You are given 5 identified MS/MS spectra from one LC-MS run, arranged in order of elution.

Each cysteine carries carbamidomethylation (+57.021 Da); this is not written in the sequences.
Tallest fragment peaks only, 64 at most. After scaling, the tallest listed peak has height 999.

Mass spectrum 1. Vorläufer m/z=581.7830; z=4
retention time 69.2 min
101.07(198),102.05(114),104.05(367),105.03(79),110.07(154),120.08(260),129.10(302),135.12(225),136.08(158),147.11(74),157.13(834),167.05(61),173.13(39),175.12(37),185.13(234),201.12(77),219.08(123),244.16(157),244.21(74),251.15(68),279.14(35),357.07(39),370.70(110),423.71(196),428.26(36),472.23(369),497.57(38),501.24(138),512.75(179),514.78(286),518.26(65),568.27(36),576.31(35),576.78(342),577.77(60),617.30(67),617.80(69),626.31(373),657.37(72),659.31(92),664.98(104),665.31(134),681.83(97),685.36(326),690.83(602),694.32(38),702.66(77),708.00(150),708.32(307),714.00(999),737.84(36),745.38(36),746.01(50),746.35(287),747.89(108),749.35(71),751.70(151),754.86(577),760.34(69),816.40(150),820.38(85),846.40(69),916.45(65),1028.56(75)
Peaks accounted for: 101.07: immonium Q | 102.05: immonium E | 104.05: immonium M | 120.08: immonium F | 157.13: a2+ | 173.13: LS-CO internal | 185.13: b2+ | 201.12: LS internal | 244.16: a3+ | 428.26: b4+ | 501.24: SRQE internal | 512.75: y10++ | 568.27: y11-NH3++ | 576.78: y11++ | 617.30: y12-H2O++ | 617.80: y12-NH3++ | 626.31: y12++ | 657.37: a6+ | 681.83: y13-H2O++ | 685.36: b6+ | 690.83: y13++ | 694.32: y7+ | 714.00: y19+++ | 746.35: y14-NH3++ | 751.70: y20+++ | 754.86: y14++ | 816.40: b7+ | 820.38: y15++
Call: ALSRQEMQEVQSSRSGRGGNF [0.99]
Molecular formula: C93H154N34O34S; Precursor error: -2.5 ppm; Source protein: Heterogeneous nuclear ribonucleoproteins A2/B1 (HNRNPA2B1, P22626); Location: 187-207; Order taken from the database: S3-R4, Q5-E6, S12-R14, S15-F21

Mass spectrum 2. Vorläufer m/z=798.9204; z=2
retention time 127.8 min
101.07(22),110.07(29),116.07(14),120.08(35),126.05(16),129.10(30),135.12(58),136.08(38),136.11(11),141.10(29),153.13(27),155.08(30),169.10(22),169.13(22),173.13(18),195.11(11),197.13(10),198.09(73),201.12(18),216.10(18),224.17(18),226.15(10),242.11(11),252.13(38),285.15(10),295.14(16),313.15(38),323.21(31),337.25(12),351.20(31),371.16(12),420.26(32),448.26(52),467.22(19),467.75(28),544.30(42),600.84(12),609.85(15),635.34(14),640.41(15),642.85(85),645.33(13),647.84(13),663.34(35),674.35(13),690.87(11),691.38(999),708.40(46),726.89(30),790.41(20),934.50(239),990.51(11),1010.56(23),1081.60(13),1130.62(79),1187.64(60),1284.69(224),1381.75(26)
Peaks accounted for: 136.08: immonium Y | 141.10: AP-CO internal | 155.08: PG internal | 169.10: AP internal | 169.13: PV-CO internal | 173.13: SI-CO internal | 195.11: PP internal | 197.13: PV internal | 198.09: b3-H2O+ | 201.12: SI internal | 216.10: b3+ | 252.13: PPG internal | 285.15: a4+ | 295.14: b4-H2O+ | 313.15: b4+ | 351.20: PGPV internal | 371.16: PEGS internal | 448.26: PPGPV internal | 467.22: b6+ | 467.75: y8++ | 635.34: a8+ | 642.85: y12++ | 645.33: b8-H2O+ | 663.34: b8+ | 691.38: y13++ | 708.40: y6+ | 726.89: y14++ | 790.41: precursor-NH3++ | 934.50: y8+ | 1130.62: y10+ | 1187.64: y11+ | 1284.69: y12+ | 1381.75: y13+
Call: GSAPPGPVPEGSIRIY [0.90]
Molecular formula: C72H113N19O22; Precursor error: -2.8 ppm; Source protein: Glutathione S-transferase omega-1 (GSTO1, P78417); Location: 12-27; Order taken from the database: G1-S2, P7-V8, P9-E10, G11-Y16

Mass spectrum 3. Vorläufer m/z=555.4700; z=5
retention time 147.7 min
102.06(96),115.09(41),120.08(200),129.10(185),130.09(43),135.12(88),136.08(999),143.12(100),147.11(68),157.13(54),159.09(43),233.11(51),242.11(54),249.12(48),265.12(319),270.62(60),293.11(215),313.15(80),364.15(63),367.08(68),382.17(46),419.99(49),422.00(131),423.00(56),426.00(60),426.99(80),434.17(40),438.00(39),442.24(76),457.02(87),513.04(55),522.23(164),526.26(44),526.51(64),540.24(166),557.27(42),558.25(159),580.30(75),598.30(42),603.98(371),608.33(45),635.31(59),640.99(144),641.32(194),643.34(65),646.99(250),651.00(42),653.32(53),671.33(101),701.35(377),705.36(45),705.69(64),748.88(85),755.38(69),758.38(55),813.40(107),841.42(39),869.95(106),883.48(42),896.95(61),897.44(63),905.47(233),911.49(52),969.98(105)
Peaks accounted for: 102.06: immonium E | 129.10: y1-H2O+ | 130.09: y1-NH3+ | 136.08: immonium Y | 147.11: y1+ | 242.11: b3+ | 265.12: YE-CO internal | 293.11: YE internal | 313.15: b4+ | 364.15: YEA internal | 382.17: b5-H2O+ | 442.24: y7++ | 540.24: b7-H2O+ | 558.25: b7+ | 580.30: y14+++ | 603.98: y15+++ | 643.34: a8+ | 646.99: y16+++ | 653.32: b8-H2O+ | 671.33: b8+ | 701.35: y17+++ | 748.88: y12++ | 755.38: y6+ | 813.40: y13++ | 869.95: y14++ | 883.48: y7+ | 896.95: y15-NH3++ | 905.47: y15++ | 969.98: y16++
Call: PSGASTGIYEALELRDNDKTRYMGK selected as M+1 [0.90]
Molecular formula: C118H190N34O41S; Source protein: Alpha-enolase (ENO1, P06733); Location: 36-60; Order taken from the database: P1-G3, S5-G7, L14-D18, T20-G24

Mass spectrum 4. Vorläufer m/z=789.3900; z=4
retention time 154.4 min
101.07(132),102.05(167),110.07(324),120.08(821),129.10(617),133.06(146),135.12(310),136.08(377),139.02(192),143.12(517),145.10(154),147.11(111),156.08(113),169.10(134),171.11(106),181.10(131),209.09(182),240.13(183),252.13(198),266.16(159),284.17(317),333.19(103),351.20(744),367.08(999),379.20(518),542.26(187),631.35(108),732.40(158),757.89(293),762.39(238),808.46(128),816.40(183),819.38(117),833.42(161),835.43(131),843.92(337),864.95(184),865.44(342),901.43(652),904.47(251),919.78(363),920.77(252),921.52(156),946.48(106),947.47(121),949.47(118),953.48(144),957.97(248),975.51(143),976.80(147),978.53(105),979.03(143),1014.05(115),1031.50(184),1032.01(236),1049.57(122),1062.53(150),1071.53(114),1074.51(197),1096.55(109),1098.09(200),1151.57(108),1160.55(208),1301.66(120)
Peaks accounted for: 101.07: immonium Q | 102.05: a1+ | 110.07: immonium H | 120.08: immonium F | 129.10: y1-H2O+ | 136.08: immonium Y | 143.12: AV-CO internal | 147.11: y1+ | 169.10: PA internal | 171.11: AV internal | 209.09: b2-H2O+ | 266.16: y2-H2O+ | 284.17: y2+ | 379.20: b4-H2O+ | 542.26: b5-H2O+ | 757.89: y12++ | 816.40: y20+++ | 835.43: b7+ | 843.92: y14++ | 865.44: y21+++ | 901.43: y15++ | 919.78: y22+++ | 946.48: b8-H2O+ | 947.47: b8-H2O+ 13C | 949.47: y16-NH3++ | 957.97: y16++ | 1031.50: y17++ | 1074.51: b9-H2O+
Call: EPAVYFKEQFLDGDGWTSRWIESKHK selected as M+1 [0.90]
Molecular formula: C146H209N37O42; Source protein: Calreticulin (CALR, P27797); Location: 18-43; Order taken from the database: E1-V4, E8-Q9, G13-D14, G15-K24

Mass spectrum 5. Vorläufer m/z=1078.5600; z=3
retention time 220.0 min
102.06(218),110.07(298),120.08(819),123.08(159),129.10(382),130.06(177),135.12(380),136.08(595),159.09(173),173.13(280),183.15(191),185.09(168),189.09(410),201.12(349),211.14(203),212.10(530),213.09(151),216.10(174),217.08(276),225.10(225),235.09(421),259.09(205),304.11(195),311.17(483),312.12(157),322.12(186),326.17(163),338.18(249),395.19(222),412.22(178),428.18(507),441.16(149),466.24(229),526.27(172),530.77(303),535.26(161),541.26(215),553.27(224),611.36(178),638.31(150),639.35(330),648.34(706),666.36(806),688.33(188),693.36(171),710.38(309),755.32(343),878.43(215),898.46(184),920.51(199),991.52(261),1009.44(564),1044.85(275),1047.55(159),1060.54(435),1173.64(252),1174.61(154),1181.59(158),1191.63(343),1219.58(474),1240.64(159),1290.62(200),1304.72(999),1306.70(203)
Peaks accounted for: 110.07: immonium H | 120.08: immonium F | 173.13: SL-CO internal | 183.15: LP-CO internal | 185.09: PS internal | 189.09: ST internal | 201.12: SL internal | 211.14: LP internal | 212.10: PN internal | 213.09: PD internal | 216.10: QS internal | 217.08: y2-H2O+ | 225.10: b2+ | 235.09: y2+ | 304.11: y3-H2O+ | 311.17: PNV internal | 322.12: y3+ | 326.17: LPD internal | 338.18: b3+ | 412.22: PNVT internal | 428.18: PSAGD internal | 466.24: b4+ | 530.77: b10-H2O++ | 535.26: b5-H2O+ | 541.26: PSAGDL internal | 553.27: b5+ | 648.34: b6-H2O+ | 666.36: b6+ | 878.43: b8+ | 991.52: b9+ | 1009.44: y10+ | 1047.55: b21-NH3++ | 1060.54: b10-H2O+ | 1174.61: b11-NH3+ | 1191.63: b11+ | 1219.58: y12+ | 1290.62: y13+ | 1304.72: b12+
Call: SHIQSLPDLSLLPNVTGGLAPLPSAGDLFSTD selected as M+1 [0.85]
Molecular formula: C144H230N36O48; Source protein: Regulation of nuclear pre-mRNA domain-containing protein 1B (RPRD1B, Q9NQG5); Location: 295-326; Order taken from the database: S1-H2, P7-D8, S10-L11, P13-L19, P21-L22, P23-F29, T31-D32

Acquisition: Organism: Homo sapiens. Proteomic profiling of the brain-metastatic breast cancer cell line 231-BR, looking for biomarkers and therapeutic targets of brain metastasis. The runs appear to be fractions or samples (S1-S4) with replicate injections. Fragmentation = HCD.